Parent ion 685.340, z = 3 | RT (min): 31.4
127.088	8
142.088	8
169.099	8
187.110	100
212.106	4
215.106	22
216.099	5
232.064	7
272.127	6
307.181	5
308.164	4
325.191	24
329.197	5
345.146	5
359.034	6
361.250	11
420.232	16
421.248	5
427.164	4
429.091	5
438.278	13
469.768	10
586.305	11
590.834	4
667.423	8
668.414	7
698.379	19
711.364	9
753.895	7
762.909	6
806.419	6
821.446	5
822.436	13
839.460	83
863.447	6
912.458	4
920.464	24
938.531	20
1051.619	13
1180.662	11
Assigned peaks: 586.305 is y(6)+, 839.460 is y(8)+ +PR, 420.232 is y(8)++, 938.531 is y(9)+ +V, 469.768 is y(9)++, 1051.619 is y(10)+ +L, 1180.662 is y(11)+ +E, 590.834 is y(11)++, 698.379 is y(13)++ +SQ, 762.909 is y(14)++ +E, 806.419 is y(15)++ +S, 863.447 is y(17)++ +GG, 920.464 is y(19)++ +GG, 215.106 is b(2)+ +DV, 272.127 is b(3)+ +G, 822.436 is y(8)-NH3+, 753.895 is y(14)-H2O++, 187.110 is a(2)+, 212.106 is internal PGG, 216.099 is internal SQ, 345.146 is internal ESQ
Interpretation: DVGGGGSESQELVPRPGGNNK
Certainty: strong
Chemical formula: C83H136N28O33
Calculated mass: 2052.9825 Da
Measured neutral mass: 2052.998 Da
Residues the ladder does not order: D1-V2, S9-Q10, P14-R15, P16-K21

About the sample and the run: Sample origin: Homo sapiens. Fragmentation technique: HCD.